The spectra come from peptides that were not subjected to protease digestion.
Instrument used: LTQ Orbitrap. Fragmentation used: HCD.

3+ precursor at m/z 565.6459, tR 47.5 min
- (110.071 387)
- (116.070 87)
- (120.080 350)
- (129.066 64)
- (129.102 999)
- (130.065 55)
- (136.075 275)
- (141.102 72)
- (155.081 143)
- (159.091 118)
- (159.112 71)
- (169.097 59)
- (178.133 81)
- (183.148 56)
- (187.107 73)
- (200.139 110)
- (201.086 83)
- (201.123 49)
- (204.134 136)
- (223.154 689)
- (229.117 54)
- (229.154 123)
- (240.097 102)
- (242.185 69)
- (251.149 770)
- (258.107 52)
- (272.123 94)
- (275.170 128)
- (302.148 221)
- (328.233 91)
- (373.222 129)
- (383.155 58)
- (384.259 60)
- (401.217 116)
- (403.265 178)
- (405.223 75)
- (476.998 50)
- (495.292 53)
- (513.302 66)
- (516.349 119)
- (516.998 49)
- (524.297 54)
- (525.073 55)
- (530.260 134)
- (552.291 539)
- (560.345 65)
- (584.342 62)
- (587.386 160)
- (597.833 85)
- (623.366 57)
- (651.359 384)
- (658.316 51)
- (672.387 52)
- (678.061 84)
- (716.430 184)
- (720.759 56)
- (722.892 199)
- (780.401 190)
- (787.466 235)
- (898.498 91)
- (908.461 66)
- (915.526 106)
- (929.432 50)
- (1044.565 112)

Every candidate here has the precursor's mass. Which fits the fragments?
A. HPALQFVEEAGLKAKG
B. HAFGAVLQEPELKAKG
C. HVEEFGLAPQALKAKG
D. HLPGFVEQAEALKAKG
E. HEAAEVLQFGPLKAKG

Option D, HLPGFVEQAEALKAKG.

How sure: secure, 99%
Identified fragments:
- y2, 204.134
- y3, 275.170
- y4, 403.265
- y5, 516.349
- y6, 587.386
- y7, 716.430
- y8, 787.466
- y9, 915.526
- y10, 1044.565
- y14^2, 722.892
- b2, 251.149
- b4, 405.223
- b5, 552.291
- b6, 651.359
- b7, 780.401
- b8, 908.461
- y2-17, 187.107
- y9-17, 898.498
- a2, 223.154
- a5, 524.297
- a6, 623.366
- PG internal, 155.081
- KA internal, 200.139
- AE internal, 201.086
- VE-28 internal, 201.123
- VE internal, 229.117
- EQ-18 internal, 240.097
- LK internal, 242.185
- EQ internal, 258.107
- AEA internal, 272.123
- PGF internal, 302.148
- KAK internal, 328.233
- ALKA internal, 384.259
- PGFV internal, 401.217
- PGFVE internal, 530.260
- PGFVEQ internal, 658.316
- imm H, 110.071
- imm F, 120.080